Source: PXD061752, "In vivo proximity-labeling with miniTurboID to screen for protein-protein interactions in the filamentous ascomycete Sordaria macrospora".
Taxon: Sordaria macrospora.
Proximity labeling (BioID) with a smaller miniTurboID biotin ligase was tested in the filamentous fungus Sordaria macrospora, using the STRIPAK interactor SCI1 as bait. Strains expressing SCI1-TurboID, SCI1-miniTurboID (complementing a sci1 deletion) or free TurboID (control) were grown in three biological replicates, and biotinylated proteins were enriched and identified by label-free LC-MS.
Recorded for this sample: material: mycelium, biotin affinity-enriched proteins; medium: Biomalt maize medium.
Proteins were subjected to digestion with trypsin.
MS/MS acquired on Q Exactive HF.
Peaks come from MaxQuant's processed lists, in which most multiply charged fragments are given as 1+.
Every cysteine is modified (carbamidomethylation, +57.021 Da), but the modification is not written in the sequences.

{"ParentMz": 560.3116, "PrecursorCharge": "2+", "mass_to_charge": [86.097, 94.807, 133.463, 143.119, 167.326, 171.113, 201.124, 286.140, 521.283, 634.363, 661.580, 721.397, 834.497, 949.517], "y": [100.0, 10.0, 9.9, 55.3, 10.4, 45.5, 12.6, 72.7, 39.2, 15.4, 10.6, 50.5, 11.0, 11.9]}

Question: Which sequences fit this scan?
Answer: VADLSLAAFGR - 0.99

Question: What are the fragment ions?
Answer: 521.283: y5, 634.363: y6, 721.397: y7, 834.497: y8, 949.517: y9, 171.113: b2, 286.140: b3, 143.119: a2, 201.124: internal LS, 86.097: imm. L/I

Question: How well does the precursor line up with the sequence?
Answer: The error is +0.2 ppm relative to the theoretical m/z of 560.3115.

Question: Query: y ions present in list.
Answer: y5, y6, y7, y8 and y9.